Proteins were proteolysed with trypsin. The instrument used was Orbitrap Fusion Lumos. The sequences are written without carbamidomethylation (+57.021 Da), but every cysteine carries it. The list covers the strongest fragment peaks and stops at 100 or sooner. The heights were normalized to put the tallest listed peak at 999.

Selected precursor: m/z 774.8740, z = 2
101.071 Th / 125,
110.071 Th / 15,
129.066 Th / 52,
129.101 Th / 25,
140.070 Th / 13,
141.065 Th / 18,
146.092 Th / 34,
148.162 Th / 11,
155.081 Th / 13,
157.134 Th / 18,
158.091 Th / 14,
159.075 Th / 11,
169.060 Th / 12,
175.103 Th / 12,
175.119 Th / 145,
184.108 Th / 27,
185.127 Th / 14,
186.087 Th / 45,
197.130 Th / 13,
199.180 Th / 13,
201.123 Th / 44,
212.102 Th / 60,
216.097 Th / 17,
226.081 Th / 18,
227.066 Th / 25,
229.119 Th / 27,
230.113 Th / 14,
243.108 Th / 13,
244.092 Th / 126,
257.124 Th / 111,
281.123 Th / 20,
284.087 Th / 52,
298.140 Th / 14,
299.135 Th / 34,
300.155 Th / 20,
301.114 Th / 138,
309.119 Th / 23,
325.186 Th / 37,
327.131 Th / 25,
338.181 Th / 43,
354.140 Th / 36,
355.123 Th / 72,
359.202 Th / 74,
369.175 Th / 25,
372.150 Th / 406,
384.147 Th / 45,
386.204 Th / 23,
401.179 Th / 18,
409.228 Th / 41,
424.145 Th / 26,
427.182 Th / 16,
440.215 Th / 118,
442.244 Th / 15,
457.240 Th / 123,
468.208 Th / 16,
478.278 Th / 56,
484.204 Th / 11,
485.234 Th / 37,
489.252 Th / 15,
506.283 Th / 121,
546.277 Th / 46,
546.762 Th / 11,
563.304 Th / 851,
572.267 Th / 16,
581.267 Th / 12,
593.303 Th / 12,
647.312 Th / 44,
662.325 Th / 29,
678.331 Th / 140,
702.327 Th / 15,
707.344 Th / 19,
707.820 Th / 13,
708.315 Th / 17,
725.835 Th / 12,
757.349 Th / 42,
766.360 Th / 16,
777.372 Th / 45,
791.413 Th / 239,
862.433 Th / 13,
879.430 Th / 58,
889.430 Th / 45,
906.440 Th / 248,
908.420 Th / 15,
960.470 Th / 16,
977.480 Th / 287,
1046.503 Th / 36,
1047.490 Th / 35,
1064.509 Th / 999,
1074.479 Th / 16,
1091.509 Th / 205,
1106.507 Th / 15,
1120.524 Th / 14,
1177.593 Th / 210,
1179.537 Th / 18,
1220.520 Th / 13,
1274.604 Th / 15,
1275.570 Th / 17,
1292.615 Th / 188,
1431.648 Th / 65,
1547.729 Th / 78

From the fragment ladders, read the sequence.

With a charge of 2+, the precursor at m/z 774.8740 amounts to 1547.733 Da as a neutral molecule.

y series | from C-terminus | start H2O + H+ (19.018):
y1 175.119: +156.101 = R
y3 409.228: +234.109 = a gap consistent with A + Y, or F + S, or H + P
y4 506.283: +97.055 = P
y5 563.304: +57.021 = G
y6 678.331: +115.027 = D
y7 791.413: +113.082 = L/I
y8 906.440: +115.027 = D
y9 977.480: +71.040 = A
y10 1064.509: +87.029 = S
y11 1177.593: +113.084 = L/I
y12 1292.615: +115.022 = D
Intact peptide (MH+) less the final y ion: 256.13 = a gap consistent with Q + Q

b fragments, read from the N-terminus, starting with one proton (1.007):
b(n) 129.066: +128.059 = a gap consistent with Q, or A + G
b(n) 257.124: +128.058 = Q
b(n) 372.150: +115.026 = D
b(n) 485.234: +113.084 = L/I
b(n) 572.267: +87.033 = S

Reading, N- to C-terminus: {128.059}QDLSADLDGP{234.109}R (unresolved stretches are given as masses). Read L as L or I.

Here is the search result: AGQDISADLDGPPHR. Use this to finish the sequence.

AG weighs 128.059, for the gap of 128.059.
PH weighs 234.112, for the gap of 234.109.
Peptide mass: 1547.733 Da (calculated).

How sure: 99%
Ion assignments:
101.07: a2
110.07: imm. H
129.07: b2
141.07: internal SA-H2O
155.08: internal GP
158.09: y1-NH3
159.08: internal SA
175.12: y1
186.09: internal GQ
201.12: internal IS
216.10: internal QD-CO
229.12: internal DI
244.09: internal QD
257.12: b3
300.16: internal ADL
301.11: internal GQD
354.14: b4-H2O
355.12: b4-NH3
372.15: b4
409.23: y3
457.24: a5
468.21: b5-NH3
485.23: b5
506.28: y4
546.28: y5-NH3
563.30: y5
572.27: b6
678.33: y6
702.33: y13-NH3²⁺
766.36: precursor-NH3²⁺
791.41: y7
906.44: y8
977.48: y9
1046.50: y10-H2O
1047.49: y10-NH3
1064.51: y10
1177.59: y11
1274.60: y12-H2O
1292.62: y12